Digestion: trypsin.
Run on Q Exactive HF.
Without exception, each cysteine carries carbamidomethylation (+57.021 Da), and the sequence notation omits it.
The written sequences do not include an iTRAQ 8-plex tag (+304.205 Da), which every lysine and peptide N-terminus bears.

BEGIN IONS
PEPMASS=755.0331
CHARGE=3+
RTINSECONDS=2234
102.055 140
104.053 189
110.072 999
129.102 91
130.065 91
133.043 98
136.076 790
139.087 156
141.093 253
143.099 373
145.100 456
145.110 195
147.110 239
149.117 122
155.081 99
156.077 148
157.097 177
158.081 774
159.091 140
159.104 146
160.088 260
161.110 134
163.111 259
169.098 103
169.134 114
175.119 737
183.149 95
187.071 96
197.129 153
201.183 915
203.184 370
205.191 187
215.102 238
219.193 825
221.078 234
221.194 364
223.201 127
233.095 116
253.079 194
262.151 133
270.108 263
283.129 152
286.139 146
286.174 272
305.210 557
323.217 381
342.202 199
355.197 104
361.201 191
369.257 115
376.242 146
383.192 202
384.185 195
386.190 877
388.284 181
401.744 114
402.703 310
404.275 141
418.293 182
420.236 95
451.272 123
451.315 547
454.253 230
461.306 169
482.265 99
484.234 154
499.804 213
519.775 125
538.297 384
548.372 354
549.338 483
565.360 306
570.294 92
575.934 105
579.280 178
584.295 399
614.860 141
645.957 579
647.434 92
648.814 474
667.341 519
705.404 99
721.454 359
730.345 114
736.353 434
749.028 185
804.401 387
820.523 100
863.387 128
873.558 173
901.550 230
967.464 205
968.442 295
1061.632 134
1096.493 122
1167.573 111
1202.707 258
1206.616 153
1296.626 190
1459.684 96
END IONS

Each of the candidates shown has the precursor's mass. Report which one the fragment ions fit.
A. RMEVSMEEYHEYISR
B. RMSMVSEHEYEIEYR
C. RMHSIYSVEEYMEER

A: RMEVSMEEYHEYISR.

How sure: 99%
Assigned peaks:
175.119: y1
262.151: y2
538.297: y4
667.341: y5
804.401: y6
402.703: y6++
967.464: y7
484.234: y7++
1096.493: y8
461.306: b1
361.201: b3++
454.253: b5++
519.775: b6++
1167.573: b7
584.295: b7++
1296.626: b8
648.814: b8++
1459.684: b9
730.345: b9++
863.387: b11++
749.028: parent-H2O+++
102.055: imm. E
104.053: imm. M
110.072: imm. H
136.076: imm. Y
305.210: intact tag